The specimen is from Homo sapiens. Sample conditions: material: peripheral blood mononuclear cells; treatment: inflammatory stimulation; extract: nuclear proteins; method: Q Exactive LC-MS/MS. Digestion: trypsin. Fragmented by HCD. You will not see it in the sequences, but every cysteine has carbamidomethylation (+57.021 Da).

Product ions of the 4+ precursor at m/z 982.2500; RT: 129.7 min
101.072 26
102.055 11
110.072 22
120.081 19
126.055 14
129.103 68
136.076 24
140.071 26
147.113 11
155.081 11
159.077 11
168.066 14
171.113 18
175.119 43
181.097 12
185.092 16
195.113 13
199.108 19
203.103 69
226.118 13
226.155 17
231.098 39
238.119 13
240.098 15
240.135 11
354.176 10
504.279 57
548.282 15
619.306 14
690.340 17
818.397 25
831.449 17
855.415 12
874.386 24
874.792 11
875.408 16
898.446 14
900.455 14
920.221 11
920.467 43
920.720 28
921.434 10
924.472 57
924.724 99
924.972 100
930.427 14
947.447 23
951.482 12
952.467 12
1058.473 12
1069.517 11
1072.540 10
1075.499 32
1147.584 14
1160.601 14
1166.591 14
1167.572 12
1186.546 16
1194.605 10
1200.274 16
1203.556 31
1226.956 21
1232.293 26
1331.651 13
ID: TEPTGPKLEALRAEVSKLEQQCQKQQEQADSLER isolated at M+1 (90%)
Chemical formula: C163H274N50O60S
Intensity explained: 51%
Bond coverage: 10 of 33
Source protein: Nuclear mitotic apparatus protein 1 (NUMA1, Q14980)
Protein's organism: Homo sapiens
Order not shown by the fragments: T1-E2, P3-Q23, S31-E33
Ions assigned: Q immonium at 101.072, E immonium at 102.055, y1 at 175.119, a2 at 203.103, b2 at 231.098, y4 at 504.279, y5 at 619.306, y6 at 690.340, y7 at 818.397, b16-H2O 2+ at 831.449, y32 4+ at 924.472, y32 4+ iso1 at 924.724, y32 4+ iso2 at 924.972, y8-NH3 at 930.427, y8 at 947.447, y9-NH3 at 1058.473, y9 at 1075.499, y10-NH3 at 1186.546, y10 at 1203.556, y32 3+ at 1232.293, y11 at 1331.651